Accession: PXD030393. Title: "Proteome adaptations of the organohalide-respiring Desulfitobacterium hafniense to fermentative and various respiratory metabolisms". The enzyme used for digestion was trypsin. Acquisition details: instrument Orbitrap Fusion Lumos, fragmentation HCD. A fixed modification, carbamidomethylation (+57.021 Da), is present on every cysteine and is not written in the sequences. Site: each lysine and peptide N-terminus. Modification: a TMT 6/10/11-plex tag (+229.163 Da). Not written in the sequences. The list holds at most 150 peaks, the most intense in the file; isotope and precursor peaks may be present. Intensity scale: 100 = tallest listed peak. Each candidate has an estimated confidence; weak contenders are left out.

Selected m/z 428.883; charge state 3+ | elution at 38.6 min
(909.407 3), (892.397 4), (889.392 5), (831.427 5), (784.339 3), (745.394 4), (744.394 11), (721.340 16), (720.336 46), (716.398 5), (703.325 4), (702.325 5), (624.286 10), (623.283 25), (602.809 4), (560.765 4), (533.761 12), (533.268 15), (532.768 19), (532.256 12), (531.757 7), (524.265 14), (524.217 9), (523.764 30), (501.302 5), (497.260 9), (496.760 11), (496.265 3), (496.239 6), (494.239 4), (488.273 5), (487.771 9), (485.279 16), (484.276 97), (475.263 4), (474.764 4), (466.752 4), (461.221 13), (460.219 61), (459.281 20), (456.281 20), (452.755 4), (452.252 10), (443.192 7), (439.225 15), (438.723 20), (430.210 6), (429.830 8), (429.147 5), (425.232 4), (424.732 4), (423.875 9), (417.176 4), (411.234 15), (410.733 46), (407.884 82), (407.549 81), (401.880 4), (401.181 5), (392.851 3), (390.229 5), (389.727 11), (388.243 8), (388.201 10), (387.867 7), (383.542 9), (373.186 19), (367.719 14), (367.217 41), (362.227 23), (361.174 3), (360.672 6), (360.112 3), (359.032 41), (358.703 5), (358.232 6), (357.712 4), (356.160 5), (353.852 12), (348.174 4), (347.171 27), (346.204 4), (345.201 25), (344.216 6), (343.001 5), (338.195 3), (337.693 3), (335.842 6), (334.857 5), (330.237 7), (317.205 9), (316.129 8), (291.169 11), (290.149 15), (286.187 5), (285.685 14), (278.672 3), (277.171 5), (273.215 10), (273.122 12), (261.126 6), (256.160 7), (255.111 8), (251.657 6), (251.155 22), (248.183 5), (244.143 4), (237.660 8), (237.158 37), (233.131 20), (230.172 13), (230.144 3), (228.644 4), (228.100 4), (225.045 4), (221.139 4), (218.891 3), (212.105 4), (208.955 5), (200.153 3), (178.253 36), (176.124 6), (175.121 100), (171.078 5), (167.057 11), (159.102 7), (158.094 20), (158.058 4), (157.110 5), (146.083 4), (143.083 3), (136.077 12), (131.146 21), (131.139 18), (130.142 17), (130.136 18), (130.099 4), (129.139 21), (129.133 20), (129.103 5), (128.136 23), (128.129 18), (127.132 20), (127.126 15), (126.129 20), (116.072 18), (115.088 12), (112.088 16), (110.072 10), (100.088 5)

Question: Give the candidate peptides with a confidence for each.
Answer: DRPYSM(+15.99)DR (near certain)

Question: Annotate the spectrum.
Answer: 175.121 -> y1 | 290.149 -> y2 | 524.217 -> y4 | 784.339 -> y6 | 345.201 -> b1 | 501.302 -> b2 | 251.155 -> b2^2 | 424.732 -> b5^2 | 157.110 -> y1-H2O | 158.094 -> y1-NH3 | 273.122 -> y2-NH3 | 373.186 -> y3-CH4SO | 460.219 -> y4-CH4SO | 623.283 -> y5-CH4SO | 720.336 -> y6-CH4SO | 484.276 -> b2-NH3 | 291.169 -> b3-NH3^2 | 744.394 -> b4-NH3 | 831.427 -> b5-NH3 | 317.205 -> a1 | 407.549 -> prec-CH4SO^3 | 112.088 -> Imm-R-NH3 | 136.077 -> Imm-Y | 230.172 -> intact tag | 126.129 -> reporter ion | 127.126 -> reporter ion | 127.132 -> reporter ion | 128.129 -> reporter ion | 128.136 -> reporter ion | 129.133 -> reporter ion | 129.139 -> reporter ion | 130.136 -> reporter ion | 130.142 -> reporter ion | 131.139 -> reporter ion | 131.146 -> reporter ion | 176.124 -> y1 isotope | 251.657 -> b2^2 isotope | 346.204 -> b1 isotope | 407.884 -> prec-CH4SO^3 isotope | 425.232 -> b5^2 isotope | 461.221 -> y4-CH4SO isotope | 485.279 -> b2-NH3 isotope | 624.286 -> y5-CH4SO isotope | 721.340 -> y6-CH4SO isotope | 745.394 -> b4-NH3 isotope

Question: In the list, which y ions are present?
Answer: y1, y2, y4 and y6.